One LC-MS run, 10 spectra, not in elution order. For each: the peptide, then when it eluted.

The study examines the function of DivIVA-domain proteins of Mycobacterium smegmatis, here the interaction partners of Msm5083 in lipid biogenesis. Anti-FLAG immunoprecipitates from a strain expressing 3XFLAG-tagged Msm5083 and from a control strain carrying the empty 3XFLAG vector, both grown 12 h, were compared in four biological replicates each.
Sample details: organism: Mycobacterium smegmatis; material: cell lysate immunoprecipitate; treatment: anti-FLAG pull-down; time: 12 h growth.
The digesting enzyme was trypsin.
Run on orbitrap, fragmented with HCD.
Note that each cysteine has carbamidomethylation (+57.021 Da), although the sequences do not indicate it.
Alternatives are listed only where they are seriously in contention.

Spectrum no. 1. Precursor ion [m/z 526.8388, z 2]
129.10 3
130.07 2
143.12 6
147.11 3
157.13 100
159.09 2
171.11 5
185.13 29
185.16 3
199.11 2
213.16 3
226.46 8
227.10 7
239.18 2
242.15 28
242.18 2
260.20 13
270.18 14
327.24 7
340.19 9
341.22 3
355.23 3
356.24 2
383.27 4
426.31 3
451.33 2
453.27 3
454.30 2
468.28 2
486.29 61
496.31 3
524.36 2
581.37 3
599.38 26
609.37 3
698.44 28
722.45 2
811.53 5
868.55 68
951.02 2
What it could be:
  AIGLVLPELK (99%)
Annotation: 157.13 = a2 | 868.55 = y8 | 486.29 = y4 | 185.13 = b2 | 242.15 = b3 | 698.44 = y6 | 599.38 = y5 | 270.18 = int GLV | 260.20 = y2 | 340.19 = int LPE | 227.10 = int PE | 327.24 = a4 | 143.12 = int IG-28 | 811.53 = y7 | 171.11 = int IG | 383.27 = int IGLV | 129.10 = y1-18 | 147.11 = y1 | 355.23 = b4 | 453.27 = int LPEL | 185.16 = int LV-28 | 581.37 = y5-18 | 213.16 = int LV | 454.30 = b5 | 468.28 = y4-18 | 199.11 = int PE-28
RT: 47.1 min

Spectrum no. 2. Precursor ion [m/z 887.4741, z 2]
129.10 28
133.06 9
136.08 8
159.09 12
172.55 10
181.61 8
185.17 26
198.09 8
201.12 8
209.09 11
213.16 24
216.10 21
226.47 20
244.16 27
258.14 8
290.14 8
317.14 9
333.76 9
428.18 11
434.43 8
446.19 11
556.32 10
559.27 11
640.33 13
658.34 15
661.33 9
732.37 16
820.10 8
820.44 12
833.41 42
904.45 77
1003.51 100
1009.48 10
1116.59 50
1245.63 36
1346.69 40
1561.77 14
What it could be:
  LVSQTEIVATANAEATR (99%)
Annotation: 1003.51 = y10 | 904.45 = y9 | 1116.59 = y11 | 833.41 = y8 | 1346.69 = y13 | 1245.63 = y12 | 185.17 = a2 | 213.16 = b2 | 216.10 = int SQ | 732.37 = y7 | 658.34 = b6 | 1561.77 = y15 | 640.33 = b6-18 | 446.19 = int SQTE | 661.33 = y6
RT: 33.3 min

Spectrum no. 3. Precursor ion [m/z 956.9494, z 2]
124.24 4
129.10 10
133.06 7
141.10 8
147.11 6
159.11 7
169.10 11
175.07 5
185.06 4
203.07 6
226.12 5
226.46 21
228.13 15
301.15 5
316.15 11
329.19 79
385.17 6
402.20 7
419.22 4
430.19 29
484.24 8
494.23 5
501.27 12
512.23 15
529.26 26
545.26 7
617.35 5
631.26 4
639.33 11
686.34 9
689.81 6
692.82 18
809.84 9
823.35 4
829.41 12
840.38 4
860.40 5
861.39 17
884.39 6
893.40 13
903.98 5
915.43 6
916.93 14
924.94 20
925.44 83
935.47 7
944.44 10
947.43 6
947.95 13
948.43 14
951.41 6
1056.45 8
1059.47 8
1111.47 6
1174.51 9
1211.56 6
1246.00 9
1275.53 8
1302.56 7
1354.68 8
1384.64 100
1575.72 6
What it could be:
  SDLNVPLDDDGNITDPGR (99%)
Annotation: 1384.64 = y13 | 329.19 = y3 | 430.19 = b4 | 529.26 = b5 | 692.82 = y13^2 | 228.13 = int LN | 512.23 = b5-17 | 948.43 = precursor-17^2 | 947.95 = precursor-18^2 | 829.41 = y8 | 316.15 = b3 | 944.44 = y9 | 1174.51 = y11 | 1059.47 = y10 | 545.26 = y5 | 402.20 = a4 | 203.07 = b2 | 175.07 = a2
RT: 37.6 min

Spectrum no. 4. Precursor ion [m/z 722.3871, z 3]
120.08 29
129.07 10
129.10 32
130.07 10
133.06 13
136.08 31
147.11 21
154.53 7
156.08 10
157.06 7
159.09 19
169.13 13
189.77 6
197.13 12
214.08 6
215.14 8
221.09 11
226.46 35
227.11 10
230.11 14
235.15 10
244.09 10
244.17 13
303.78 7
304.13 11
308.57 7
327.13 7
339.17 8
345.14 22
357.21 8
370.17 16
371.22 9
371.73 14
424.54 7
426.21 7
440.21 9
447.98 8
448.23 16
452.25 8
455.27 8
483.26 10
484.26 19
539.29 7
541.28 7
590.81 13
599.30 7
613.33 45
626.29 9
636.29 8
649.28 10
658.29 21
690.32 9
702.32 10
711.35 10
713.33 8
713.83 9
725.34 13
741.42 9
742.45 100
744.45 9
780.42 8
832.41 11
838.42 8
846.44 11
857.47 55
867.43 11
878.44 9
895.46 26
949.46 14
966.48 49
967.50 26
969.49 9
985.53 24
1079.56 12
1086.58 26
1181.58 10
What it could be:
  VPDNLGELGALTQDPSANIIK (98%)
Annotation: 742.45 = y7 | 857.47 = y8 | 966.48 = b10 | 129.10 = y1-18 | 895.46 = b9 | 1086.58 = y10 | 985.53 = y9 | 345.14 = int TQD | 147.11 = y1 | 484.26 = y9-18^2 | 370.17 = int PSAN | 371.73 = y7^2 | 949.46 = b10-17 | 244.17 = y4^2 | 725.34 = b7 | 169.13 = a2 | 1079.56 = b11 | 197.13 = b2 | 483.26 = int PSANI | 440.21 = int PDNL | 878.44 = b9-17 | 838.42 = b8 | 426.21 = b4 | 327.13 = int PDN | 539.29 = b5
RT: 49.2 min

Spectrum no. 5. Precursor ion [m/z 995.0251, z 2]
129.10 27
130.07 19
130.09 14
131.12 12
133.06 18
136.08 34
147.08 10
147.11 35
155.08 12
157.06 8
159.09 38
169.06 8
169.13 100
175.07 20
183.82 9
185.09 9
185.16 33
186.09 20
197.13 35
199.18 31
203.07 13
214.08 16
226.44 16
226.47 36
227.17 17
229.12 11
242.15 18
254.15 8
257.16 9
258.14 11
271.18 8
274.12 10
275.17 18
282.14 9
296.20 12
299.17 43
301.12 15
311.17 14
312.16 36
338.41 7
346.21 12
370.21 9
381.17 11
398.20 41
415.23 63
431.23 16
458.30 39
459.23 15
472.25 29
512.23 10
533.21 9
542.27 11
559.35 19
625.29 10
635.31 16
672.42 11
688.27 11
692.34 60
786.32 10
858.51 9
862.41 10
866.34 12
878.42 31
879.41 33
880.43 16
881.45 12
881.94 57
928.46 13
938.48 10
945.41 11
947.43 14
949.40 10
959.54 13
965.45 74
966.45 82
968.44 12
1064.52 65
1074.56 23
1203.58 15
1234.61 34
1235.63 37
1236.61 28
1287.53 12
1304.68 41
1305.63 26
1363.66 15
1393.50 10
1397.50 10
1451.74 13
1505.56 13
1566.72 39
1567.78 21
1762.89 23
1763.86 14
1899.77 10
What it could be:
  ILPVDFTEDTGELTPTLK (99%)
Annotation: 881.94 = y16^2 | 1304.68 = y12 | 458.30 = y4 | 147.11 = y1 | 199.18 = a2 | 129.10 = y1-18 | 1074.56 = y10 | 1762.89 = y16 | 559.35 = y5 | 227.17 = b2 | 130.09 = y1-17 | 1451.74 = y13 | 959.54 = y9 | 672.42 = y6 | 938.48 = y17^2 | 858.51 = y8
RT: 50.3 min

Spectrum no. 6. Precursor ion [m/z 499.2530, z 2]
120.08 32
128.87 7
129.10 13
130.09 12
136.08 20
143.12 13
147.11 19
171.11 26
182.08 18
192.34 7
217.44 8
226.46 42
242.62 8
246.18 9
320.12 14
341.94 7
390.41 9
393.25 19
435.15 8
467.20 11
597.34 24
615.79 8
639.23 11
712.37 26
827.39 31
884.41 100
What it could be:
  LGDDGFFVK (99%)
Annotation: 884.41 = y8 | 120.08 = imm(F) | 827.39 = y7 | 712.37 = y6 | 171.11 = b2 | 597.34 = y5 | 147.11 = y1 | 393.25 = y3 | 320.12 = int DGF | 143.12 = a2 | 129.10 = y1-18 | 130.09 = y1-17 | 246.18 = y2 | 435.15 = int DDGF
RT: 34.4 min

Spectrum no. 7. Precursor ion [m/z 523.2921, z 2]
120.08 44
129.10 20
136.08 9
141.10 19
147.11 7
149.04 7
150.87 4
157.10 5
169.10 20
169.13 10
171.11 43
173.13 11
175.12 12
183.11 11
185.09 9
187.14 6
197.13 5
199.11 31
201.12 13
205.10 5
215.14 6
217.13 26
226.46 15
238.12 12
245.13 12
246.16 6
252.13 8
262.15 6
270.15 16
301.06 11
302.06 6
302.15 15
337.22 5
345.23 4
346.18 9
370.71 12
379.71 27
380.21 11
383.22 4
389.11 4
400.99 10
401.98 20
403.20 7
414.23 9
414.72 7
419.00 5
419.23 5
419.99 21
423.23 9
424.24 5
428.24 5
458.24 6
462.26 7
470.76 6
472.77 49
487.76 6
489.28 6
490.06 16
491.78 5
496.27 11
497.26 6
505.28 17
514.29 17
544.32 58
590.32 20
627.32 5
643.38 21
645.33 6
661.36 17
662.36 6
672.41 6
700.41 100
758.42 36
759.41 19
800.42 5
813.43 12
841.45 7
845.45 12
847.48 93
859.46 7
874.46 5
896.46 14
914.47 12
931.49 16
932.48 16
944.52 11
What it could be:
  TPFGVAQVAR (99%)
Annotation: 700.41 = y7 | 847.48 = y8 | 544.32 = y5 | 472.77 = y9^2 | 120.08 = imm(F) | 171.11 = a2 | 199.11 = b2 | 217.13 = int PF-28 | 643.38 = y6 | 129.10 = int GV-28 | 514.29 = precursor-18^2 | 302.15 = int PFG | 175.12 = y1 | 245.13 = int PF | 944.52 = y9 | 346.18 = b3 | 403.20 = b4 | 246.16 = y2 | 157.10 = int GV | 424.24 = y8^2 | 800.42 = b8 | 205.10 = int FG | 345.23 = y3
RT: 27.6 min

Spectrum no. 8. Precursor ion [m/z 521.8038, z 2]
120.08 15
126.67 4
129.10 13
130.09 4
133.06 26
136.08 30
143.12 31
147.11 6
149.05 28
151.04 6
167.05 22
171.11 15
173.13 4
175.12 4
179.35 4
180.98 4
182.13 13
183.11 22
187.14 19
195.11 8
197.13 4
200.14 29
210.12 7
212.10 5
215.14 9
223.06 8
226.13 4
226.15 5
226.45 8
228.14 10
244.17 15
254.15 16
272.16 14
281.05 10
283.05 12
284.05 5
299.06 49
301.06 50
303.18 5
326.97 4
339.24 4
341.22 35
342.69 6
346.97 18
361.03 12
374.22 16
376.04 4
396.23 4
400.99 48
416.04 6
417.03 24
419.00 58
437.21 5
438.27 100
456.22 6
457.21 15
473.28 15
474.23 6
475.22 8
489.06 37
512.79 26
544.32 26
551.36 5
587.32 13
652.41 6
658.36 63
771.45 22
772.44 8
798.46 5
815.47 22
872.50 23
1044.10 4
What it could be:
  GITINAVAAGR (99%)
Annotation: 658.36 = y7 | 143.12 = a2 | 544.32 = y6 | 512.79 = precursor-18^2 | 872.50 = y9 | 771.45 = y8 | 374.22 = y4 | 254.15 = b3-18 | 244.17 = a3 | 171.11 = b2 | 473.28 = y5 | 272.16 = b3 | 303.18 = y3 | 175.12 = y1
RT: 27.7 min

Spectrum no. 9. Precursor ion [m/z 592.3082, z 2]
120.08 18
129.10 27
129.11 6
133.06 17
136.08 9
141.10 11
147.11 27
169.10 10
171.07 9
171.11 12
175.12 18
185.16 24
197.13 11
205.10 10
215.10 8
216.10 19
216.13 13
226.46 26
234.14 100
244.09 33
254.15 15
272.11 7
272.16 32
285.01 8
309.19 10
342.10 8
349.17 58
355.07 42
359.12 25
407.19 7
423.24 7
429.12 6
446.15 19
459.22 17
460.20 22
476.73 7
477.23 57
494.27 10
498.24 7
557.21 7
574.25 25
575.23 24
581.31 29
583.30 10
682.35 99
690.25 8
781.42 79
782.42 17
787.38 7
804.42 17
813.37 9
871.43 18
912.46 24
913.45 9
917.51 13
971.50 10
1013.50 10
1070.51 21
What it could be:
  LGTMVTSATFR (99%)
Annotation: 682.35 = y6 | 781.42 = y7 | 272.16 = b3 | 581.31 = y5 | 912.46 = y8 | 1070.51 = y10 | 175.12 = y1 | 120.08 = imm(F) | 254.15 = b3-18 | 171.11 = b2 | 583.30 = precursor-18^2 | 1013.50 = y9 | 494.27 = y4 | 407.19 = int SATF | 423.24 = y3 | 129.11 = imm(R)
RT: 31.0 min

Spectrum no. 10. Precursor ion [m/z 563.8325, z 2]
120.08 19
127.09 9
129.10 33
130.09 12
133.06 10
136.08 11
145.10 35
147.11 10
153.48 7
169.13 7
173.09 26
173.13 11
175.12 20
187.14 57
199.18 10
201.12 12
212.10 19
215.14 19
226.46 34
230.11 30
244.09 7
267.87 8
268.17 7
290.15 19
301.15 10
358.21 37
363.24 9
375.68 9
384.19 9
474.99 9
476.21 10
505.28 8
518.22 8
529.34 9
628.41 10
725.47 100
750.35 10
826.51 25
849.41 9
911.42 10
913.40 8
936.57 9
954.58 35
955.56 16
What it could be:
  TAGATPVAVALR (99%)
Annotation: 725.47 = y7 | 145.10 = a2 | 954.58 = y10 | 230.11 = b3 | 173.09 = b2 | 826.51 = y8 | 175.12 = y1 | 212.10 = b3-18 | 301.15 = b4 | 628.41 = y6 | 936.57 = y10-18 | 384.19 = b5-18 | 363.24 = y7^2 | 529.34 = y5 | 268.17 = int PVA
RT: 29.1 min